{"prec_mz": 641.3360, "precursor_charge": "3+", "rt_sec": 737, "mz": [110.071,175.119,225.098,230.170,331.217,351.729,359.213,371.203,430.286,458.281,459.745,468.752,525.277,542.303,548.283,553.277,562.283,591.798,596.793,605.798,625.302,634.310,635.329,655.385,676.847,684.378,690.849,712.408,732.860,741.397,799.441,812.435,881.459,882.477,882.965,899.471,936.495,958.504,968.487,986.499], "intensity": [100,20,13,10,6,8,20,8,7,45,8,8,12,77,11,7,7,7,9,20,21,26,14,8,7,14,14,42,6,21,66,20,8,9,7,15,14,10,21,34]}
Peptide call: [+229.1629]-EVPEGASSHSGIPAAQR (firm)
Mods: a TMT 6/10/11-plex tag on the N-terminus
Calculated monoisotopic mass: 1920.9856 Da
Backbone bonds with an ion: 12 of 16
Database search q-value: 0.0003
Protein match: C2 domain-containing protein 5 (C2CD5, A0A8V0YW71)
Residues: 1005-1021
Stretches of unproven order: P3-E4, P13-Q16
Assigned peaks:
175.119	y1
542.303	y5
655.385	y6
712.408	y7
799.441	y8
936.495	y9
468.752	y9^2
732.860	y15^2
359.213	b1
458.281	b2
684.378	b4
741.397	b5
812.435	b6
899.471	b7
986.499	b8
562.283	b9^2
605.798	b10^2
634.310	b11^2
690.849	b12^2
525.277	y5-NH3
459.745	y9-H2O^2
881.459	b7-H2O
968.487	b8-H2O
553.277	b9-H2O^2
596.793	b10-H2O^2
625.302	b11-H2O^2
331.217	a1
430.286	a2
958.504	a8
635.329	prec-H2O^3
225.098	SH internal
110.071	imm. H
230.170	tag ion

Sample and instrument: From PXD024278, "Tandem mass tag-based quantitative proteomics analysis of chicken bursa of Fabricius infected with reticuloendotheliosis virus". organism=Gallus gallus. Sample conditions: strain: specific-pathogen-free chicken; material: bursa of Fabricius; fraction: 5. enzyme=trypsin. Acquired on Q Exactive Plus with HCD.